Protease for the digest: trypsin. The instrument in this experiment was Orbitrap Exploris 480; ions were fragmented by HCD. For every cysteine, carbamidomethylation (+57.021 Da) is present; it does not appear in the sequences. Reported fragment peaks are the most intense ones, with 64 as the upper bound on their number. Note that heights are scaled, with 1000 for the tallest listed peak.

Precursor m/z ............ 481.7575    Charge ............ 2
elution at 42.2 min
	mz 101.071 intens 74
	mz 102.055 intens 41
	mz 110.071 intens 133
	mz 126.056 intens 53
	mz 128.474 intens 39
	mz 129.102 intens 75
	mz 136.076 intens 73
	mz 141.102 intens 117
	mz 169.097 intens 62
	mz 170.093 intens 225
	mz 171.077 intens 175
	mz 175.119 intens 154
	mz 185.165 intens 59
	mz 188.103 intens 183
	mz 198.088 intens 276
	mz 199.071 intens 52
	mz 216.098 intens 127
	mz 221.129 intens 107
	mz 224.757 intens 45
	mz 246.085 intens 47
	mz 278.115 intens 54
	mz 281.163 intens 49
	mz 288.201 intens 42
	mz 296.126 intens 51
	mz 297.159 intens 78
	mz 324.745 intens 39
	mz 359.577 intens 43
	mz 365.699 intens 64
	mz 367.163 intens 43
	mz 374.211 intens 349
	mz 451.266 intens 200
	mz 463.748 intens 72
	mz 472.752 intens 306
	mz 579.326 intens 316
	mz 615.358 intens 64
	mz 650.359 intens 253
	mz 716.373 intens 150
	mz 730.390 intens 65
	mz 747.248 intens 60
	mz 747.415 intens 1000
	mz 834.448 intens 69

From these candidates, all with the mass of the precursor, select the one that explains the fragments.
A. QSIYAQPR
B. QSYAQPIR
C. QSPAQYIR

Answer: C
Count of matched b and y ions: 5 for A, 6 for B and 9 for C.

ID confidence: 0.99
Annotation: [(101.071, "a1+"), (136.076, "Y immonium"), (141.102, "PA-CO internal"), (169.097, "PA internal"), (175.119, "y1+"), (188.103, "a2+"), (198.088, "b2-H2O+"), (199.071, "b2-NH3+"), (216.098, "b2+"), (288.201, "y2+"), (296.126, "b3-NH3+"), (297.159, "PAQ internal"), (365.699, "y6-NH3++"), (367.163, "b4-NH3+"), (374.211, "y6++"), (451.266, "y3+"), (472.752, "precursor-H2O++"), (579.326, "y4+"), (650.359, "y5+"), (730.390, "y6-NH3+"), (747.415, "y6+"), (834.448, "y7+")]